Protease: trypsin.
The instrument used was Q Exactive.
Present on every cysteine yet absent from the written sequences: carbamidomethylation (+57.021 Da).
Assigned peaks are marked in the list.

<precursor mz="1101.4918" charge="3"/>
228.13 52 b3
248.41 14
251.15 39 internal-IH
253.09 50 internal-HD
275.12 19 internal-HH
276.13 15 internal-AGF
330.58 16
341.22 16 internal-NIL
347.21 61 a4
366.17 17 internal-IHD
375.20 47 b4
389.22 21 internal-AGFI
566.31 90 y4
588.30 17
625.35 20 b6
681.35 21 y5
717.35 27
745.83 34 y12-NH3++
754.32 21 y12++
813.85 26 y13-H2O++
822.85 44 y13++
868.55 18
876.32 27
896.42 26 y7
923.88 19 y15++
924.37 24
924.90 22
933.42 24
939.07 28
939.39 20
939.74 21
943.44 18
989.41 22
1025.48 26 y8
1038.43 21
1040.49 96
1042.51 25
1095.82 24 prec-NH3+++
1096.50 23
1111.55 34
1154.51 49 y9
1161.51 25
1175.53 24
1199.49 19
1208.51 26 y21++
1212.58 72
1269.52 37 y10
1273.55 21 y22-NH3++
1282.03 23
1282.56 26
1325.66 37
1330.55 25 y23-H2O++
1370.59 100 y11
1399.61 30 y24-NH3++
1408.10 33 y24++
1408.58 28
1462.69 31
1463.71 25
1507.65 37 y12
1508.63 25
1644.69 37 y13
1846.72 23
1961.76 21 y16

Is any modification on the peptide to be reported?
No modifications to list.

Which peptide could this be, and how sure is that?
VAGFIHDFGGNILDSDHHTDEETNDFLMR
Confidence: near certain

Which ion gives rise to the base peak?
mz=1370.59; ion=y11; description=the last 11 residues (TDEETNDFLMR), charge 1+

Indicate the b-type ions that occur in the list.
b3, b4 and b6.

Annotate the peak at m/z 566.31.
The ion at m/z 566.31 is y4, corresponding to the last 4 residues (FLMR), charge 1+.